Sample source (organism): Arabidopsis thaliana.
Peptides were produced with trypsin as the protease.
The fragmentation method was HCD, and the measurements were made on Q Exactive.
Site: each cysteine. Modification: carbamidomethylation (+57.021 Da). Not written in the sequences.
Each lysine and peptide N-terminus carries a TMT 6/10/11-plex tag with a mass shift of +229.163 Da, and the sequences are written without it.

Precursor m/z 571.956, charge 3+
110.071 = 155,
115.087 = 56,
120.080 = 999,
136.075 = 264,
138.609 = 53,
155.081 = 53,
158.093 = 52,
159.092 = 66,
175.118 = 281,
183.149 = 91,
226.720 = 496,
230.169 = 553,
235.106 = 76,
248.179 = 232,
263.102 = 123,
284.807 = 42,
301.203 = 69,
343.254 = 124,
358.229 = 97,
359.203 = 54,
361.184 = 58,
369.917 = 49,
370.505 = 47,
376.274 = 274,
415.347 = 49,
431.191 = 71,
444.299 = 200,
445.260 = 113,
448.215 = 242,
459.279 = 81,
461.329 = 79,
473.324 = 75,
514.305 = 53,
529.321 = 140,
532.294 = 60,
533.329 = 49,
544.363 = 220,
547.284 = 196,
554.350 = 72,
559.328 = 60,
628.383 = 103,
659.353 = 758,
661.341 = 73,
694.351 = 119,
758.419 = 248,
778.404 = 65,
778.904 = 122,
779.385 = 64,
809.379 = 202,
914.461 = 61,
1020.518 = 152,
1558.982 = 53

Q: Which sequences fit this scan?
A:
- QSVDVFDFVSGER, probability 99%

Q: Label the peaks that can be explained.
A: 120.080 [F immonium], 158.093 [y(1)-17], 175.118 [y(1)], 230.169 [tag ion], 235.106 [internal-FD-28], 263.102 [internal-FD], 358.229 [b(1)], 361.184 [y(3)], 431.191 [y(4)-17], 445.260 [b(2)], 448.215 [y(4)], 547.284 [y(5)], 659.353 [b(4)], 694.351 [y(6)], 758.419 [b(5)], 809.379 [y(7)], 1020.518 [b(7)]

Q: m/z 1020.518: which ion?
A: Peak m/z 1020.518 -> b(7): the first 7 residues (QSVDVFD), charge 1+.